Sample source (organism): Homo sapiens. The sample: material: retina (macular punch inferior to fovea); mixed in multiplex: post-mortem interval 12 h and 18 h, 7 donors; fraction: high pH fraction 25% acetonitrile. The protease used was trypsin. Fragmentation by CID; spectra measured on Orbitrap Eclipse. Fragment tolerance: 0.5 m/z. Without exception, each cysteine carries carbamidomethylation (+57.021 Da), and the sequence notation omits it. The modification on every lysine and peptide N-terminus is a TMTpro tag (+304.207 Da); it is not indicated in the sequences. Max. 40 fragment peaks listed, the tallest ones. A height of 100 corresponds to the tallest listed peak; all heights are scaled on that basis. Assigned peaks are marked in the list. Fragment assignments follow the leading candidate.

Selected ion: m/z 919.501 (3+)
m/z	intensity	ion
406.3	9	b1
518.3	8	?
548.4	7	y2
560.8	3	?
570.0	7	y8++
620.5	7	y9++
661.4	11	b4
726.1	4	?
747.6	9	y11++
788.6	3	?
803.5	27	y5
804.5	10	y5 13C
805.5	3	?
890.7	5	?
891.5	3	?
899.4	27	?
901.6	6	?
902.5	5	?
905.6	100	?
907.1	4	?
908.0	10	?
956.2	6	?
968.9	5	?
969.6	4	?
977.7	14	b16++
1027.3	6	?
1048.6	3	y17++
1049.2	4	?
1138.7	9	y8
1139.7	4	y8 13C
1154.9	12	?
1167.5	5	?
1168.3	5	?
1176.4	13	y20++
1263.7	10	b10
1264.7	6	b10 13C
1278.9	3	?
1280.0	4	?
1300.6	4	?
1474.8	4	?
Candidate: TPGTPGTPSYPR(cit)TPHTPGTPK, 35%